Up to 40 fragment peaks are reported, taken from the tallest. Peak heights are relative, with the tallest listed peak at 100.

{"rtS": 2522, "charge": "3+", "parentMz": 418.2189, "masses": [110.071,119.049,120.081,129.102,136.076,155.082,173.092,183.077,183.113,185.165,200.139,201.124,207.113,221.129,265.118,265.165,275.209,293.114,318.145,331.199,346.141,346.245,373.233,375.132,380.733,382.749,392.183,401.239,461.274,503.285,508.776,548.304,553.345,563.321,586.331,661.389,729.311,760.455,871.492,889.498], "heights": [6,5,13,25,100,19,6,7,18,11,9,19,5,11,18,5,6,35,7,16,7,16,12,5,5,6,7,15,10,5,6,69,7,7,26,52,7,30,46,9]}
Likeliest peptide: EAYEVLSDAKK
Probability correct: 99%
Modified residues: none; Monoisotopic mass: 1251.6347 Da; Intensity explained: 74%; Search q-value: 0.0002; Residues the ladder does not order: E1-Y3
Fragment matches:
| m/z | ion |
|---|---|
| 129.102 | y_1-H2O |
| 136.076 | imm. Y |
| 173.092 | a_2 |
| 183.077 | b_2-H2O |
| 183.113 | int(LS-H2O) |
| 200.139 | int(AK) |
| 201.124 | int(LS) |
| 265.118 | int(YE-CO) |
| 275.209 | y_2 |
| 293.114 | int(YE) |
| 331.199 | y_6^2 |
| 346.141 | b_3-H2O |
| 346.245 | y_3 |
| 380.733 | y_7^2 |
| 392.183 | int(YEV) |
| 461.274 | y_4 |
| 548.304 | y_5 |
| 661.389 | y_6 |
| 760.455 | y_7 |
| 871.492 | y_8-H2O |
| 889.498 | y_8 |

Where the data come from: Organism of origin: Homo sapiens. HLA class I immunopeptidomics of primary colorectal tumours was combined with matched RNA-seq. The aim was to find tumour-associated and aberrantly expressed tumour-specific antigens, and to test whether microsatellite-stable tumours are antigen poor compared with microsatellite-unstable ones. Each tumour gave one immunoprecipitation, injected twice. Recorded for this sample: material: primary tumor tissue (colon); clinical group: colorectal adenocarcinoma; extract: HLA class I peptides (W6/32 immunoprecipitation). The analysis was done without digesting the sample with a protease. Instrument used: Orbitrap Ascend.